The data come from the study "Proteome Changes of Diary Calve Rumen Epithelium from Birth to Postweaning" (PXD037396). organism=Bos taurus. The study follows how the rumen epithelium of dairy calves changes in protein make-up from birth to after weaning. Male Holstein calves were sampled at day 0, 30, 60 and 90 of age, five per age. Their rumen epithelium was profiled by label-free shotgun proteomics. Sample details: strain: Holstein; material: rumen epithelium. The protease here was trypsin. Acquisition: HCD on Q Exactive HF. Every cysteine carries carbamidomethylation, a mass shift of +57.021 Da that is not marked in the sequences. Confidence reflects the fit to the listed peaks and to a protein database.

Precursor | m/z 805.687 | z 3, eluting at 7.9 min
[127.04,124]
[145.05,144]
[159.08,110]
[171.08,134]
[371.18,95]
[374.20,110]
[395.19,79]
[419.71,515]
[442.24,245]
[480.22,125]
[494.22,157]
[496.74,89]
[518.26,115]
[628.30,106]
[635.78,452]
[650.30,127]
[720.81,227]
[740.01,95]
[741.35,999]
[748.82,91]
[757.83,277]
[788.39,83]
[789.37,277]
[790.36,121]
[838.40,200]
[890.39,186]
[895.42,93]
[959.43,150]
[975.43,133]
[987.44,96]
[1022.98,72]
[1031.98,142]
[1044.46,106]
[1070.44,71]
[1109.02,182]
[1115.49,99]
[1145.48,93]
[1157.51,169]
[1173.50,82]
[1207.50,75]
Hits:
- GEP[Oxidation]GPQGHAGAP[Oxidation]GP[Oxidation]P[Oxidation]GPP[Oxidation]GSDGSP[Oxidation]GGK - 35%
- none of these - 65%
Precursor neutral mass: 2414.039 Da
Explained peaks:
- 374.20: y4
- 518.26: y6
- 890.39: y10
- 987.44: y11
- 494.22: y11++
- 1044.46: y12
- 1157.51: y13
- 635.78: y14++
- 720.81: y16++
- 975.43: b11
- 1145.48: b13
- 159.08: a2